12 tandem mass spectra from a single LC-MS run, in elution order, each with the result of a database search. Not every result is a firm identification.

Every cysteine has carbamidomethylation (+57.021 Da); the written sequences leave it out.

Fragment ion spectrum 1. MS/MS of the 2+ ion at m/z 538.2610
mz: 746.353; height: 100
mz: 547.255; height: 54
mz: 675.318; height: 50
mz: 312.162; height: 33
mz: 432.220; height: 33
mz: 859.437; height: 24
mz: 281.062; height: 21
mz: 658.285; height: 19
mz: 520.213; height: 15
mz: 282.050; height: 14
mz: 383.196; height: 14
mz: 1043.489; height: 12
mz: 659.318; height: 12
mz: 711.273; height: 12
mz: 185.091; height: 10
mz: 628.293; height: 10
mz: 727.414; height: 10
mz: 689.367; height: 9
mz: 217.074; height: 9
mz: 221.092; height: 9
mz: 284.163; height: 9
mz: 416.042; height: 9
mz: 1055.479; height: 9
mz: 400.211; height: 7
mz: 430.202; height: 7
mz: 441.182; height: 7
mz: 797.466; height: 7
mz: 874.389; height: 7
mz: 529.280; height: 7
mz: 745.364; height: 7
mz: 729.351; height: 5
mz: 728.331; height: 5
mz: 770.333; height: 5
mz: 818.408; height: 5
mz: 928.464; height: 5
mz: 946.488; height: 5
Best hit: ESIAQDQER
Confidence: almost certain
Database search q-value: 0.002
Precursor neutral mass: 1074.507 Da
Ion assignments: 312.162 [b_3-H2O] | 383.196 [b_4-H2O] | 547.255 [y_4] | 658.285 [y_5-NH3] | 675.318 [y_5] | 746.353 [y_6] | 859.437 [y_7] | 928.464 [y_8-H2O]

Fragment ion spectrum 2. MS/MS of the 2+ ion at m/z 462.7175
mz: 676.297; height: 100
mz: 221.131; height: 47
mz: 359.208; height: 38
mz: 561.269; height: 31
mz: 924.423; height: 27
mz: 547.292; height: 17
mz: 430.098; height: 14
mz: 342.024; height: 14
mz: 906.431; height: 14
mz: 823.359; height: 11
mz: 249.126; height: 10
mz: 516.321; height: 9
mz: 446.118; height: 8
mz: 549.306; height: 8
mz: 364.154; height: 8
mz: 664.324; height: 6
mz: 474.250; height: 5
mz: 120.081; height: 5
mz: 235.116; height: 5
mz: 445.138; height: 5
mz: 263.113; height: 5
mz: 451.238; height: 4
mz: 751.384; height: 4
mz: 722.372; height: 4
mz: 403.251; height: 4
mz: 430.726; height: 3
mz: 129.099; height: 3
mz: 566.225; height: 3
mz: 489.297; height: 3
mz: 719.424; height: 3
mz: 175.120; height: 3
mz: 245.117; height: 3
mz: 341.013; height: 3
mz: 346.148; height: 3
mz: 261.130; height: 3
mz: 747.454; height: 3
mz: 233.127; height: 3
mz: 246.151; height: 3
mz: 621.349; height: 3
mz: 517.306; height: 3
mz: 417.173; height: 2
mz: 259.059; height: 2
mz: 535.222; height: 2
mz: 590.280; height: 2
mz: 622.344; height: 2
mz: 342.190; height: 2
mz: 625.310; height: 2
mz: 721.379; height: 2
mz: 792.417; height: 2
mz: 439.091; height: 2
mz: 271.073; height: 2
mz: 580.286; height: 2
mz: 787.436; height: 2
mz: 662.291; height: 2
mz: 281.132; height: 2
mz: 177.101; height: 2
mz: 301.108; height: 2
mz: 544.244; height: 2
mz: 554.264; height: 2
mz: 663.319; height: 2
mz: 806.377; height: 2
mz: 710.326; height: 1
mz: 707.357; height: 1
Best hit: TFDSDPSR
Confidence: more likely than not
Precursor neutral mass: 923.420 Da
Ion assignments: 120.081 [imm(F)] | 175.120 [y_1] | 221.131 [a_2] | 249.126 [b_2] | 281.132 [y_5^2] | 346.148 [b_3-H2O] | 359.208 [y_3] | 364.154 [b_3] | 544.244 [y_5-NH3] | 561.269 [y_5] | 566.225 [b_5] | 676.297 [y_6] | 823.359 [y_7]

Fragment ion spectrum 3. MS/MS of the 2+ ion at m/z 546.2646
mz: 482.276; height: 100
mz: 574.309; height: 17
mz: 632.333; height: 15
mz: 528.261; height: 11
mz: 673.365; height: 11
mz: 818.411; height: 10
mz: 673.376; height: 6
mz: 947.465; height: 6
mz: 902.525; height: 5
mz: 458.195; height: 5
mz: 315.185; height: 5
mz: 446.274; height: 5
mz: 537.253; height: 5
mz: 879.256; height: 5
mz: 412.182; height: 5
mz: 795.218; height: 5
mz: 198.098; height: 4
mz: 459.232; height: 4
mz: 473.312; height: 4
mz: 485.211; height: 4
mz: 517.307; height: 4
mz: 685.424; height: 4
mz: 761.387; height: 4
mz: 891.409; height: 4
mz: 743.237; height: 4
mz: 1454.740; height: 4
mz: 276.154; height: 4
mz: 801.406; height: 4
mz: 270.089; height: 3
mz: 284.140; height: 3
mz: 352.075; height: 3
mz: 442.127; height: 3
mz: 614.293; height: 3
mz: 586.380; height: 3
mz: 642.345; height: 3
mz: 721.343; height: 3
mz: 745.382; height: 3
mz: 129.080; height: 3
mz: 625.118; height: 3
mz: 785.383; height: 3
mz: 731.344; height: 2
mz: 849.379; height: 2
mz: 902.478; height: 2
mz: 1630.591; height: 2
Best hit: SGEGEDAGITR
Confidence: highly likely
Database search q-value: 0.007
Precursor neutral mass: 1090.515 Da
Ion assignments: 446.274 [y_4] | 517.307 [y_5] | 537.253 [precursor-H2O^2] | 632.333 [y_6] | 761.387 [y_7] | 818.411 [y_8]

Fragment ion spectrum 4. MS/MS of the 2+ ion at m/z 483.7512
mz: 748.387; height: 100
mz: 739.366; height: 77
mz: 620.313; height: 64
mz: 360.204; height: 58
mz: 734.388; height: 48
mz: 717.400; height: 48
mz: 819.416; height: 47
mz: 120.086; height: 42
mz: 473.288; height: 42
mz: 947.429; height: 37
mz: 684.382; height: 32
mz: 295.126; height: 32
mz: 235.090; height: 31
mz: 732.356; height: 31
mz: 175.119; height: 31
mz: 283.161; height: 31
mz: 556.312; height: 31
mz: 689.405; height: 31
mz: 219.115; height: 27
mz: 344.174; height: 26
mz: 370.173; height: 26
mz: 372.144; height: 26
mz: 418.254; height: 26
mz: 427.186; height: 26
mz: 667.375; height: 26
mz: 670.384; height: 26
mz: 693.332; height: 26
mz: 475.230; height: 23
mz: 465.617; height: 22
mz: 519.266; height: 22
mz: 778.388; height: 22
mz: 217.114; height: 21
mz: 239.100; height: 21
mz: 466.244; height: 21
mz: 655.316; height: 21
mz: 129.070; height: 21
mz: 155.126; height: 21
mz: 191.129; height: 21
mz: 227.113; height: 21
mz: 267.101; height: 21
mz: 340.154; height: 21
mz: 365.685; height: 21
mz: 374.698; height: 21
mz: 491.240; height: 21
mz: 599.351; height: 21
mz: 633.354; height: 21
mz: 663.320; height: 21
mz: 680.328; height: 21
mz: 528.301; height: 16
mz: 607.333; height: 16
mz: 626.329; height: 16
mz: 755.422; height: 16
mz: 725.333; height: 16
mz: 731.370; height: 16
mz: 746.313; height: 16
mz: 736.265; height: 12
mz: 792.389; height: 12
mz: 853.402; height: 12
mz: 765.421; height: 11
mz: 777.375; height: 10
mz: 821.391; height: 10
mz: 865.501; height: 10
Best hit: FAQM(+15.99)IGQR
Confidence: highly likely
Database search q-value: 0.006
Precursor neutral mass: 965.488 Da
Ion assignments: 175.119 [y_1] | 219.115 [b_2] | 360.204 [y_3] | 374.698 [y_6^2] | 473.288 [y_4] | 475.230 [precursor-NH3^2] | 620.313 [y_5] | 684.382 [y_6-CH4SO] | 731.370 [y_6-NH3] | 748.387 [y_6] | 755.422 [y_7-CH4SO] | 792.389 [b_7] | 819.416 [y_7]

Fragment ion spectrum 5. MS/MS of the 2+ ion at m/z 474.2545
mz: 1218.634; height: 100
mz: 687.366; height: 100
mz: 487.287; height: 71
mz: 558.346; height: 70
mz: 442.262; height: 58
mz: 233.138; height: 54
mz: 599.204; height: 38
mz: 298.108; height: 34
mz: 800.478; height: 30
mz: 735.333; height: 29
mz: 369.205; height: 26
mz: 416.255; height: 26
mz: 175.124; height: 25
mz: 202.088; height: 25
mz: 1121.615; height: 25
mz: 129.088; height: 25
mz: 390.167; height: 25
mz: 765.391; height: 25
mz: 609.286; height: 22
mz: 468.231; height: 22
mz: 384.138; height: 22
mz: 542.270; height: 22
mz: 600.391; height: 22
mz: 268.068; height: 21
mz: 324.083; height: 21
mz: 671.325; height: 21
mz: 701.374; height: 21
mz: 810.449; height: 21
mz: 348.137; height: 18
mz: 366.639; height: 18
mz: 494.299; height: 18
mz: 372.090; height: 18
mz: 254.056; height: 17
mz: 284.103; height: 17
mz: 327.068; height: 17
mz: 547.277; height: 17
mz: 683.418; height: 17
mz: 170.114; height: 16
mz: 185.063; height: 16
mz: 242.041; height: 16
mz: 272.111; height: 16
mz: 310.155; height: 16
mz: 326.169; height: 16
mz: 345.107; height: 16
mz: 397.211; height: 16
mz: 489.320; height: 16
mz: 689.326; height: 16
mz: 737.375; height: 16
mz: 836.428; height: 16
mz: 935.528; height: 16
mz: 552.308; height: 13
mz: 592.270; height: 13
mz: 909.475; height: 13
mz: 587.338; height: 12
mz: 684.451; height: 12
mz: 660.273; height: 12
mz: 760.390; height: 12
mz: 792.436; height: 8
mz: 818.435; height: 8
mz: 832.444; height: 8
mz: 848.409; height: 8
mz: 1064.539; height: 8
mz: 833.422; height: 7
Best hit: M(+15.99)LEAAIQR
Confidence: less likely
Precursor neutral mass: 946.494 Da
Ion assignments: 326.169 [b_3-CH4SO] | 390.167 [b_3] | 416.255 [y_3] | 487.287 [y_4] | 558.346 [y_5] | 687.366 [y_6] | 800.478 [y_7]

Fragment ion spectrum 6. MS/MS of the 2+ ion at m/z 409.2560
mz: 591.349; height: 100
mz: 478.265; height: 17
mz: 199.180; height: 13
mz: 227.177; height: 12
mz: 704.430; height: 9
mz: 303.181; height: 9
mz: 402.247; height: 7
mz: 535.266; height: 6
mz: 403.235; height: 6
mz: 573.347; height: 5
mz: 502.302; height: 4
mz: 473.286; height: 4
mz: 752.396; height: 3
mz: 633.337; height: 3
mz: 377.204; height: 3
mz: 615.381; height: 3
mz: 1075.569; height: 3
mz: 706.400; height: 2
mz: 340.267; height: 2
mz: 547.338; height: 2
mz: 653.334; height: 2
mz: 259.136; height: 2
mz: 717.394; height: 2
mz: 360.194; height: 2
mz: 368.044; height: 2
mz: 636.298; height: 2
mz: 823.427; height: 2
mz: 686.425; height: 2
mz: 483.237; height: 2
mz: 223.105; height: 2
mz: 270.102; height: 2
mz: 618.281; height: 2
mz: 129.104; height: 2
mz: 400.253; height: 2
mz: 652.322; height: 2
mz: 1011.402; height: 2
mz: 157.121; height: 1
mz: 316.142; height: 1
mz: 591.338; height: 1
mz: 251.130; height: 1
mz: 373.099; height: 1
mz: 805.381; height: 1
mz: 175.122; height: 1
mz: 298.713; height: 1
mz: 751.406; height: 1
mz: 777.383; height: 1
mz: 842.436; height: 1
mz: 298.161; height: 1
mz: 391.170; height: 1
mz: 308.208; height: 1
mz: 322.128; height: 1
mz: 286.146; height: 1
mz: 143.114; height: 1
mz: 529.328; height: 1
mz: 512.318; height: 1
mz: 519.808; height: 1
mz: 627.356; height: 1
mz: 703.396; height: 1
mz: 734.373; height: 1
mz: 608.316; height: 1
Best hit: IILTTTR
Confidence: about even
Precursor neutral mass: 816.497 Da
Ion assignments: 175.122 [y_1] | 199.180 [a_2] | 227.177 [b_2] | 360.194 [y_3-NH3] | 400.253 [precursor-H2O^2] | 478.265 [y_4] | 591.349 [y_5] | 686.425 [y_6-H2O] | 704.430 [y_6]

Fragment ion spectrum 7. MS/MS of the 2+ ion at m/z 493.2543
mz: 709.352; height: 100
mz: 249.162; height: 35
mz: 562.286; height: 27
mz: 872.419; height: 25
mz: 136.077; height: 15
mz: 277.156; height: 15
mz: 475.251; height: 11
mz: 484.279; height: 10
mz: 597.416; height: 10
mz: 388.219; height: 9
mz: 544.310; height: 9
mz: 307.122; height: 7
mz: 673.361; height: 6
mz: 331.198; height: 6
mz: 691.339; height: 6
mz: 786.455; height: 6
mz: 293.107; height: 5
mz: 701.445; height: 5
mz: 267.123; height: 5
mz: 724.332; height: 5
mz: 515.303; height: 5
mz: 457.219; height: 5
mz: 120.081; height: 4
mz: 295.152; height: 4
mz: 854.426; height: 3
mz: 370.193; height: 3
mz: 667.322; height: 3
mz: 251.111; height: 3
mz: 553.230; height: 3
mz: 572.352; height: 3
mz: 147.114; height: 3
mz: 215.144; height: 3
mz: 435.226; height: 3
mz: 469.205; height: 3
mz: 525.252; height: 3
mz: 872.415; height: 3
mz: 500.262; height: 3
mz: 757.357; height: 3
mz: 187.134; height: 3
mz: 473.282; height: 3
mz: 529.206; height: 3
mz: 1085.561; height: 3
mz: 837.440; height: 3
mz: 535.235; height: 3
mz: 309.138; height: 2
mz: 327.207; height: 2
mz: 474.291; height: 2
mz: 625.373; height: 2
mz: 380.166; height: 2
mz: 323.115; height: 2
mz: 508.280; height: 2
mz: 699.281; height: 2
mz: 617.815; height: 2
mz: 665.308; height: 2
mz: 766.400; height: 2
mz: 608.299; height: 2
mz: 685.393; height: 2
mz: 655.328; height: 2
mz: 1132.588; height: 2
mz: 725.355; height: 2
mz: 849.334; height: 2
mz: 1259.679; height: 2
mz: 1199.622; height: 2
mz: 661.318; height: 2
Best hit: LYFSSGPSK
Confidence: almost certain
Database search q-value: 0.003
Precursor neutral mass: 984.494 Da
Ion assignments: 120.081 [imm(F)] | 136.077 [imm(Y)] | 147.114 [y_1] | 249.162 [a_2] | 277.156 [b_2] | 331.198 [y_3] | 388.219 [y_4] | 475.251 [y_5] | 562.286 [y_6] | 691.339 [y_7-H2O] | 709.352 [y_7] | 872.415 [y_8]

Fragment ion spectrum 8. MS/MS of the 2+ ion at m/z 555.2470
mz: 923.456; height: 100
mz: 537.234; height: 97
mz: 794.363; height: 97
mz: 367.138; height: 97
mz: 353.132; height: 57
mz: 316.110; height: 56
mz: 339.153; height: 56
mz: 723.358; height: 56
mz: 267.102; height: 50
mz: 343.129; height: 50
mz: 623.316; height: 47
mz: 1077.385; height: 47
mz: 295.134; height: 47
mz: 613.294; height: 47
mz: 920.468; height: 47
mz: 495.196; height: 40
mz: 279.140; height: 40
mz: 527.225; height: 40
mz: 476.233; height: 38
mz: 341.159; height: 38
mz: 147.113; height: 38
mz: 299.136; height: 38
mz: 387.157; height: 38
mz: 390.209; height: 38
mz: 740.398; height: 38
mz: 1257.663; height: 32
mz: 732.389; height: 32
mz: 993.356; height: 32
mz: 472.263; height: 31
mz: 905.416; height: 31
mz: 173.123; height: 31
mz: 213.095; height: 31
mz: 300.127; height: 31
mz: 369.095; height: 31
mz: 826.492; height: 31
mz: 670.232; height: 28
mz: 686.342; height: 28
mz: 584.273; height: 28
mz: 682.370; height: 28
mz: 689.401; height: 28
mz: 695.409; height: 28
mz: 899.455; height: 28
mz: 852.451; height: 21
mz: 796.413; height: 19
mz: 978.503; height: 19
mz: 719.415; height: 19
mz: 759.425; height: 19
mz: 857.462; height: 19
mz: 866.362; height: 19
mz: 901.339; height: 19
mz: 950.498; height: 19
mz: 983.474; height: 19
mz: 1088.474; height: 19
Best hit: none found
Precursor neutral mass: 1108.479 Da

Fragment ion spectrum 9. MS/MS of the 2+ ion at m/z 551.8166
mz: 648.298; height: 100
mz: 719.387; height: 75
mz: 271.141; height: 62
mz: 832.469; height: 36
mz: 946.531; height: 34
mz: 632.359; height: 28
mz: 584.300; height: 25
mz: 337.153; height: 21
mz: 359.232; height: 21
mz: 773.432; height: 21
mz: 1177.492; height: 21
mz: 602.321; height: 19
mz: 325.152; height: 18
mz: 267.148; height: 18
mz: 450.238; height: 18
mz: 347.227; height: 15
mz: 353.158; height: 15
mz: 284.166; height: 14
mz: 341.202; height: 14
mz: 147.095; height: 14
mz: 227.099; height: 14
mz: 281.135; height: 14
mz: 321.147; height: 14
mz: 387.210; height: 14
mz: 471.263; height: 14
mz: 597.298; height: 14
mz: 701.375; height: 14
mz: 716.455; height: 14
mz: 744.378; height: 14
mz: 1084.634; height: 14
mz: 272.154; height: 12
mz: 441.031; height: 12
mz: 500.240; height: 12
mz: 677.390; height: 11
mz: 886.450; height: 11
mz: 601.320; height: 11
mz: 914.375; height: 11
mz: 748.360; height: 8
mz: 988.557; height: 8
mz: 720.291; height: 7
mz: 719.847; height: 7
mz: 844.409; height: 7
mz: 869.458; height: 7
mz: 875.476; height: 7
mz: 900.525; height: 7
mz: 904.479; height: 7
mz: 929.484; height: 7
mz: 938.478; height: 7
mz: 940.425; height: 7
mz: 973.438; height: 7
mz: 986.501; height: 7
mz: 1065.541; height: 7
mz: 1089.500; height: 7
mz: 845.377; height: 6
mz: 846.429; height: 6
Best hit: GVNLSGIDLSK
Confidence: highly likely
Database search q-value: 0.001
Precursor neutral mass: 1101.619 Da
Ion assignments: 271.141 [b_3] | 347.227 [y_3] | 471.263 [b_5] | 632.359 [y_6] | 701.375 [y_7-H2O] | 719.387 [y_7] | 832.469 [y_8] | 869.458 [b_9] | 929.484 [y_9-NH3] | 938.478 [b_10-H2O] | 946.531 [y_9]

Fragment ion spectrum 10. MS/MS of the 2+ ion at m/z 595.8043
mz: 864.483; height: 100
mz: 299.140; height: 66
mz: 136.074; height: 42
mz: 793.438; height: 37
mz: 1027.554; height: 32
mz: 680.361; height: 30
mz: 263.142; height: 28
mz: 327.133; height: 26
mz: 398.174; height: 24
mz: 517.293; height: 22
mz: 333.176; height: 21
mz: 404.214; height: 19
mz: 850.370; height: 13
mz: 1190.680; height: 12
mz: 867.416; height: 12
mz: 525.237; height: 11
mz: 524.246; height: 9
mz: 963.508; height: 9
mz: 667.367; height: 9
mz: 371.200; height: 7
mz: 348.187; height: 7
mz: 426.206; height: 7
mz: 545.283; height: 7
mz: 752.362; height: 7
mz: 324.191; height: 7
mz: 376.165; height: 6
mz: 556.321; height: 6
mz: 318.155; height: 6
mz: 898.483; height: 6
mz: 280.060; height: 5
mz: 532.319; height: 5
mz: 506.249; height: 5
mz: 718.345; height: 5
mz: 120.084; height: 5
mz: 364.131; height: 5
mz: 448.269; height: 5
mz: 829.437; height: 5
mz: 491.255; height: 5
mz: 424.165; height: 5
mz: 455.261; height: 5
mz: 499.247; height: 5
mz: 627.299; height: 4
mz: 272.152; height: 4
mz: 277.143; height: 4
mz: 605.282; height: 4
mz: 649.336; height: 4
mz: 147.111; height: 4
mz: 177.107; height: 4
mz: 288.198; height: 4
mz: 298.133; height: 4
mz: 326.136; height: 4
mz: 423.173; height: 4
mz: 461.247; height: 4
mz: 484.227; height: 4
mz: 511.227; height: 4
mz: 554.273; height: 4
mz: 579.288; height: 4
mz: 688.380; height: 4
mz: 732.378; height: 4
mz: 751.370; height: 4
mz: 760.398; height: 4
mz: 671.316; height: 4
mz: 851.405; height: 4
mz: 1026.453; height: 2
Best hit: YYALYLAGEK
Confidence: highly likely
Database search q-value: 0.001
Precursor neutral mass: 1189.594 Da
Ion assignments: 136.074 [imm(Y)] | 147.111 [y_1] | 299.140 [a_2] | 327.133 [b_2] | 333.176 [y_3] | 398.174 [b_3] | 404.214 [y_4] | 517.293 [y_5] | 680.361 [y_6] | 793.438 [y_7] | 864.483 [y_8] | 1027.554 [y_9]

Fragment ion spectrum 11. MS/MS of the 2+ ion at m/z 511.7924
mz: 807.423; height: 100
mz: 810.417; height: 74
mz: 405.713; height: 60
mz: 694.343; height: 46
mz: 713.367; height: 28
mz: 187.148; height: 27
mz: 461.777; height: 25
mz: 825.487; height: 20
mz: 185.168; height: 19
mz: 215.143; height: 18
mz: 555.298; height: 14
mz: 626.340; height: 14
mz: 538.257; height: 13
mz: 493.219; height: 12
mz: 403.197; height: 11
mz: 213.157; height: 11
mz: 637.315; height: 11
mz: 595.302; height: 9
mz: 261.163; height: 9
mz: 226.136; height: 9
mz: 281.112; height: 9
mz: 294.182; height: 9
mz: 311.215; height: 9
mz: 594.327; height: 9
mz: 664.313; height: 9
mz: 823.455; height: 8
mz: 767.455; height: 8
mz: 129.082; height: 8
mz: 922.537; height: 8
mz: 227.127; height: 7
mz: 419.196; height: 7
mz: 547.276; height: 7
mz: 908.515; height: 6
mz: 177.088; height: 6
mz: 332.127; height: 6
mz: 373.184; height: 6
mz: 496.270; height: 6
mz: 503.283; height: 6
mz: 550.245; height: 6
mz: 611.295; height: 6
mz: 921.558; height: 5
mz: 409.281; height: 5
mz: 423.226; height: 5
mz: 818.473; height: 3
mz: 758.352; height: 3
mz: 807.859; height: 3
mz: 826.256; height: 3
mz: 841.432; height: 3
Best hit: LVPSAFFNK
Confidence: more likely than not
Precursor neutral mass: 1021.570 Da
Ion assignments: 185.168 [a_2] | 213.157 [b_2] | 261.163 [y_2] | 405.713 [y_7^2] | 503.283 [precursor-NH3^2] | 538.257 [y_4-NH3] | 555.298 [y_4] | 626.340 [y_5] | 664.313 [internal PSAFFN] | 713.367 [y_6] | 810.417 [y_7]

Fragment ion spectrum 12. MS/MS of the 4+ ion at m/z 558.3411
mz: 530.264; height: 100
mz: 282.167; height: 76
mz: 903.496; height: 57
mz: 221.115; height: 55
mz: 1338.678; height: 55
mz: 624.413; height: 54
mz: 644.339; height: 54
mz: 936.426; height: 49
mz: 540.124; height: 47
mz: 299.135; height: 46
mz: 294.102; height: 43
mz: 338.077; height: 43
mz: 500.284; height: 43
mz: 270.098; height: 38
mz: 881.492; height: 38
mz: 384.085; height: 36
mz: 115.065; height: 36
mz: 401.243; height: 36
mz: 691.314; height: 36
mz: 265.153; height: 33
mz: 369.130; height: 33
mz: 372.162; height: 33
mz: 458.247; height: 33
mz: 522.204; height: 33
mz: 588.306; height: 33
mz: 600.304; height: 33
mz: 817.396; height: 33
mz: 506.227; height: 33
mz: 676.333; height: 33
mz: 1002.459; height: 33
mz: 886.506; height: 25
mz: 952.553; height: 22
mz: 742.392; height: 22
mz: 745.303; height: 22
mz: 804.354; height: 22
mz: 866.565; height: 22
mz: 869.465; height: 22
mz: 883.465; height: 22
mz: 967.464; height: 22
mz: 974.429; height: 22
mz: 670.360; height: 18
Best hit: none found
Precursor neutral mass: 2229.335 Da

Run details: Sample organism: Arabidopsis thaliana. Samples loaded on concentrator gel, in-gel trypsin digestion (Bruker Proteineer); nanoLC on BEH C18 column, 150 min gradient; TripleTOF 5600, positive ESI, information-dependent acquisition. Digestion protease: trypsin. Tandem mass spectra were obtained on TripleTOF 5600.